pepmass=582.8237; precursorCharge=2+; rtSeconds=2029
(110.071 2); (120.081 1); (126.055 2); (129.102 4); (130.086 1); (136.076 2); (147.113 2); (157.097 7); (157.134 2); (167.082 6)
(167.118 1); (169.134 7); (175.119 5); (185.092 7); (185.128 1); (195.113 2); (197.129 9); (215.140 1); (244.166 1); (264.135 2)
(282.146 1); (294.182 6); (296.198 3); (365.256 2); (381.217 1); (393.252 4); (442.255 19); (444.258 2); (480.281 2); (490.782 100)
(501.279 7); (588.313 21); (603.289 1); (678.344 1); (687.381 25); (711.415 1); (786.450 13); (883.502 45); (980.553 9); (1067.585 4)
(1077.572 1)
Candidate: PSPPVVSGPTAR (confident)
PTMs: none | Mass error: +2.6 ppm | Intensity explained: 92% | Bonds covered: 9 of 11 | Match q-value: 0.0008 | Protein's organism: Zalophus californianus | Observed mass: 1163.633 Da | Residues the ladder does not order: P9-A11
Identified fragments: 157.097 = a2 | 167.082 = b2-H2O | 167.118 = internal PP-CO | 169.134 = internal PV-CO | 175.119 = y1 | 185.092 = b2 | 195.113 = internal PP | 197.129 = internal PV | 264.135 = b3-H2O | 282.146 = b3 | 294.182 = internal PPV | 296.198 = internal PVV | 381.217 = internal SPPV | 393.252 = internal PPVV | 442.255 = y9^2+ | 444.258 = y4 | 480.281 = internal PPVVS | 490.782 = y10^2+ | 501.279 = y5 | 588.313 = y6 | 687.381 = y7 | 786.450 = y8 | 883.502 = y9 | 980.553 = y10 | 1067.585 = y11

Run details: Derived from Zalophus californianus. The digesting enzyme was trypsin. Recorded on Orbitrap Fusion Lumos.